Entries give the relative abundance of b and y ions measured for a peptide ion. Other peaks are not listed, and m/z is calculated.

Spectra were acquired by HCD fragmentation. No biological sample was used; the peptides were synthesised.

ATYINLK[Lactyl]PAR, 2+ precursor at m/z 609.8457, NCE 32
173.092	15% b2
175.119	26% y1
246.156	2% y2
328.708	1% y5²⁺
336.155	14% b3
343.209	49% y3
385.730	1% y6²⁺
442.272	4% y7²⁺
543.325	56% y4
563.282	2% b5
656.409	29% y5
676.366	1% b6
770.452	100% y6
876.483	4% b7
883.536	24% y7
973.535	1% b8
1046.599	13% y8

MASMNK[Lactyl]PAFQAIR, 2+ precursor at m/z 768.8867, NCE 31
175.119	14% y1
203.085	9% b2
288.203	3% y2
290.117	15% b3
359.240	5% y3
368.162	2% b6²⁺
401.732	2% y7²⁺
487.299	7% y4
501.790	4% y8²⁺
535.200	7% b5
558.812	1% y9²⁺
624.332	3% y10²⁺
625.289	1% b11²⁺
634.367	5% y5
681.831	1% b12²⁺
705.404	7% y6
735.316	6% b6
802.457	100% y7
903.406	1% b8
1002.573	13% y8
1050.475	1% b9
1116.616	22% y9
1178.533	1% b10
1247.656	4% y10
1249.570	1% b11
1334.688	5% y11
1405.726	1% y12

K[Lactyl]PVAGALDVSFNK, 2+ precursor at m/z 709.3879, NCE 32
147.113	24% y1
261.156	29% y2
298.176	40% b2
355.179	2% y6²⁺
397.245	83% b3
408.224	13% y3
462.263	2% b9²⁺
468.282	25% b4
495.256	26% y4
505.779	1% b10²⁺
525.303	4% b5
560.803	1% y11²⁺
594.325	17% y5
596.340	11% b6
609.330	19% y12²⁺
709.352	100% y6
822.436	11% y7
824.451	14% b8
893.473	10% y8
923.520	6% b9
950.494	41% y9
1010.552	1% b10
1021.531	43% y10
1120.600	20% y11
1217.652	18% y12
1271.663	1% b12

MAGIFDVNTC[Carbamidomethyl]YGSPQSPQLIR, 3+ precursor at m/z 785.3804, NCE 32
175.119	31% y1
203.085	24% b2
260.106	26% b3
288.203	9% y2
313.703	7% y5²⁺
357.219	6% y6²⁺
373.190	10% b4
401.287	4% y3
421.248	2% y7²⁺
469.775	51% y8²⁺
513.291	3% y9²⁺
520.259	6% b5
529.346	2% y4
623.333	6% y11²⁺
626.398	34% y5
635.286	7% b6
703.348	1% y12²⁺
713.430	61% y6
734.354	7% b7
753.872	1% y13²⁺
841.489	28% y7
848.397	2% b8
938.542	100% y8
949.445	6% b9
1025.574	11% y9
1082.595	28% y10
1109.475	1% b10
1245.659	6% y11
1329.560	2% b12
1405.689	4% y12
1506.737	2% y13
1620.780	1% y14
1728.736	1% b16

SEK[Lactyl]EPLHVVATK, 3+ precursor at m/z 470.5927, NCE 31
147.113	100% y1
217.082	57% b2
248.160	19% y2
319.198	18% y3
327.700	15% y6²⁺
384.242	11% y7²⁺
417.198	4% b3
418.266	28% y4
432.769	51% y8²⁺
447.222	8% b7²⁺
497.290	12% y9²⁺
517.334	19% y5
546.241	14% b4
546.290	1% b9²⁺
581.809	6% b10²⁺
597.348	68% y10²⁺
654.393	19% y6
661.869	6% y11²⁺
756.377	15% b6
864.530	71% y8

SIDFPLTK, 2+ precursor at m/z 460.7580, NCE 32
147.113	8% y1
201.123	35% b2
248.160	21% y2
316.150	9% b3
361.245	4% y3
458.297	52% y4
605.366	31% y5
720.393	100% y6
833.477	2% y7

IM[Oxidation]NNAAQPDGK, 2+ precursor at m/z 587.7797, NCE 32
147.113	13% y1
204.134	26% y2
261.127	20% b2
308.158	1% y6²⁺
319.161	5% y3
375.170	14% b3
416.214	100% y4
457.720	2% y9²⁺
489.213	7% b4
531.238	3% y10²⁺
544.273	4% y5
560.250	5% b5
615.310	21% y6
631.287	1% b6
686.347	16% y7
759.345	4% b7
800.390	16% y8
914.433	42% y9
1061.468	4% y10

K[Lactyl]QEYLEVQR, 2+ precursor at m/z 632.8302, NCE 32
175.119	22% y1
303.178	9% y2
329.182	48% b2
402.246	16% y3
404.222	1% y6²⁺
458.225	29% b3
531.289	25% y4
532.772	1% y8²⁺
621.288	3% b4
644.373	27% y5
734.372	1% b5
807.436	37% y6
863.415	2% b6
936.479	100% y7
1064.537	26% y8

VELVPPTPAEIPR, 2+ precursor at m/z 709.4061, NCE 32
175.119	6% y1
229.118	52% b2
272.172	3% y2
341.698	3% y6²⁺
342.202	62% b3
385.256	3% y3
392.222	5% y7²⁺
440.748	6% y8²⁺
441.271	8% b4
489.274	99% y9²⁺
514.298	1% y4
538.324	1% b5
538.809	1% y10²⁺
585.336	1% y5
595.351	1% y11²⁺
682.388	10% y6
783.436	3% y7
880.489	10% y8
904.514	1% b9
977.541	100% y9
1076.610	3% y10
1189.694	2% y11

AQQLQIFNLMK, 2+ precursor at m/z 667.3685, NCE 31
147.113	48% y1
200.103	100% b2
278.153	35% y2
328.162	26% b3
391.237	2% y3
441.246	13% b4
505.280	13% y4
569.304	3% b5
652.349	51% y5
682.388	4% b6
765.433	13% y6
893.491	62% y7
943.500	5% b8
1006.575	30% y8
1056.584	3% b9
1134.634	21% y9